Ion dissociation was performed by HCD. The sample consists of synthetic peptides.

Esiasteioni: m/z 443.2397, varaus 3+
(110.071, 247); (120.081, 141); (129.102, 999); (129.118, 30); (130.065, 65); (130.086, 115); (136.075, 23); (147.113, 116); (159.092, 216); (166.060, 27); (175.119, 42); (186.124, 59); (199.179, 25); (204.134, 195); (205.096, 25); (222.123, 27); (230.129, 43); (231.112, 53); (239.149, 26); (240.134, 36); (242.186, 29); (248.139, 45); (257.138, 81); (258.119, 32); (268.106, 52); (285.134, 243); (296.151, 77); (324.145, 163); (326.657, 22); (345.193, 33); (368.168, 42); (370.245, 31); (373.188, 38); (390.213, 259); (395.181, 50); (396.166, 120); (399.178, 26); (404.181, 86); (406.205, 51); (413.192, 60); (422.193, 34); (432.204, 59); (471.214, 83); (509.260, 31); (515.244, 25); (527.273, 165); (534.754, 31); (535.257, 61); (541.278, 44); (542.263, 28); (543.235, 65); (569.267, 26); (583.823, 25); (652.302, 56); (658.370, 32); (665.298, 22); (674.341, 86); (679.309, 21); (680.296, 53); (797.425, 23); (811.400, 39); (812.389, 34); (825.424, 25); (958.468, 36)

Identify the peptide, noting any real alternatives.
LKQFHFHWGK (confidence 0.99)

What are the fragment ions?
y1-H2O (129.102); y3 (390.213); immonium H (110.071); immonium W (159.092); y2 (204.134); y4 (527.273); immonium F (120.081); y1 (147.113); y1-NH3 (130.086); y5 (674.341); internal FHW (471.214); y8-NH3++ (535.257); internal QFH (413.192); y2-H2O (186.124); internal FHF (432.204); y6++ (406.205); y6 (811.400); y3-NH3 (373.188); y7 (958.468); internal HFH (422.193); y4-H2O (509.260); b3 (370.245); b2 (242.186)

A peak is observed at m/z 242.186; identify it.
The peak at m/z 242.186 comes from b2, that is, the first 2 residues (LK), charge 1+.